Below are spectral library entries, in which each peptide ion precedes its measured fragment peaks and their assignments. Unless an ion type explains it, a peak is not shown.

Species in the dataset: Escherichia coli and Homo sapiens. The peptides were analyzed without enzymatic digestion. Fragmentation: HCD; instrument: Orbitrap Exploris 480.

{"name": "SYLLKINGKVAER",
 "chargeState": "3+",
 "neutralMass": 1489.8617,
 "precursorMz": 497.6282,
 "peakList": [[136.076, 24.7, "immonium Y"], [175.119, 10.4, "y_1"], [186.124, 7.7, "int GK"], [223.108, 100.0, "a_2"], [242.186, 8.0, "int LK"], [249.160, 11.4, "int YL-CO"], [251.103, 29.6, "b_2"], [277.155, 8.8, "int YL"], [364.187, 8.3, "b_3"], [375.199, 12.5, "y_3"], [414.265, 7.3, "y_11+++"], [443.760, 6.8, "y_8++"], [468.355, 3.8, "int LLKI"], [474.268, 21.0, "y_4"], [507.807, 34.4, "y_9++"], [564.349, 35.6, "y_10++"], [612.383, 5.6, "y_11-NH3++"], [620.892, 44.6, "y_11++"], [659.386, 10.9, "y_6"], [702.427, 4.2, "y_12++"], [773.427, 28.4, "y_7"], [869.489, 4.1, "y_8-NH3"], [886.512, 28.9, "y_8"], [1014.607, 7.8, "y_9"]]}
Probability: 0.99

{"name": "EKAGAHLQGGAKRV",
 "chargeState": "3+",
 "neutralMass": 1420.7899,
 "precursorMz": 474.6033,
 "peakList": [[110.071, 37.6, "immonium H"], [240.134, 34.9, "b_2-H2O"], [251.151, 8.3, "int HL"], [266.125, 6.6, "int GAH"], [288.649, 10.1, "b_6-H2O++"], [311.172, 7.5, "b_3-H2O"], [337.162, 11.3, "int AGAH"], [349.704, 6.0, "y_7-NH3++"], [414.759, 6.2, "y_8++"], [431.590, 6.8, "y_13+++"], [450.246, 9.0, "int AHLQ"], [468.601, 51.4, "precursor-H2O+++"], [483.286, 22.7, "y_9++"], [518.805, 7.8, "y_10++"], [530.346, 6.9, "y_5"], [547.316, 34.3, "y_11++"], [574.323, 10.1, "y_12-NH3++"], [576.289, 22.4, "b_6-H2O"], [582.834, 100.0, "y_12++"], [587.363, 51.7, "y_6"], [689.373, 7.2, "b_7-H2O"], [698.397, 14.6, "y_7-NH3"], [715.422, 53.9, "y_7"], [828.506, 26.3, "y_8"]]}
Probability: 0.99

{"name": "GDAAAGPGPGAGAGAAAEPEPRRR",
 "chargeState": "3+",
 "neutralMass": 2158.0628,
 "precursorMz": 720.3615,
 "peakList": [[155.082, 9.1, "int GP"], [175.119, 30.0, "y_1"], [244.093, 44.2, "b_3"], [287.135, 9.6, "a_4"], [292.691, 7.9, "y_4++"], [315.130, 29.8, "b_4"], [358.172, 8.1, "a_5"], [386.167, 10.0, "b_5"], [405.739, 14.0, "y_6++"], [443.188, 7.4, "b_6"], [584.375, 7.9, "y_4"], [605.325, 11.4, "y_11++"], [640.845, 8.4, "y_12++"], [669.356, 40.0, "y_13++"], [704.873, 14.2, "y_14++"], [714.359, 9.1, "precursor-H2O+++"], [733.385, 16.3, "y_15++"], [773.401, 10.4, "y_16-NH3++"], [781.911, 58.2, "y_16++"], [810.424, 43.7, "y_17++"], [849.940, 9.0, "y_18-H2O++"], [850.438, 18.8, "y_18-NH3++"], [858.949, 99.7, "y_18++"], [878.459, 9.3, "y_19-H2O++"], [878.949, 21.4, "y_19-NH3++"], [887.460, 100.0, "y_19++"], [914.468, 9.7, "y_20-NH3++"], [922.978, 48.0, "y_20++"]]}
Probability: 0.99